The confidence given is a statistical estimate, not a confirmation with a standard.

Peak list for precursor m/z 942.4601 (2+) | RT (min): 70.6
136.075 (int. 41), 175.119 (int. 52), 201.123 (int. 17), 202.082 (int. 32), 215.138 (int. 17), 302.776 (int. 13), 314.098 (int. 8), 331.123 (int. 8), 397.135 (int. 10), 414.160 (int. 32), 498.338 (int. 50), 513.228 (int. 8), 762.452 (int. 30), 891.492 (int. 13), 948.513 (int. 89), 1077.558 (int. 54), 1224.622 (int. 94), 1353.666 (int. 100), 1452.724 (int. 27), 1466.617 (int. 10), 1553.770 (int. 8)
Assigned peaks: 175.119 [y1 +R] | 498.338 [y4 +PLI] | 762.452 [y6 +TY] | 891.492 [y7 +E] | 948.513 [y8 +G] | 1077.558 [y9 +E] | 1224.622 [y10 +F] | 1353.666 [y11 +E] | 1452.724 [y12 +V] | 1553.770 [y13 +T] | 202.082 [b2 +SN] | 331.123 [b3 +E] | 314.098 [b3-NH3] | 414.160 [b4-H2O] | 513.228 [b5-H2O] | 201.123 [int(TV)] | 136.075 [Y immonium]
Peptide candidates:
1) SNETVEFEGETYPLIR (near certain)
Modified residues: none; Elemental formula: C83H126N20O30; Error: +5.7 ppm; Cleavages seen: 11 of 15; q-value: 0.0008

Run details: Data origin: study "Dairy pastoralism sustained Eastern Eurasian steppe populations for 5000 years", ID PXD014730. The sample: organism: Homo sapiens (ancient); material: dental calculus; extract: demineralized, SP3 protein extraction. Protease for the digest: trypsin. Acquisition was done on Q Exactive.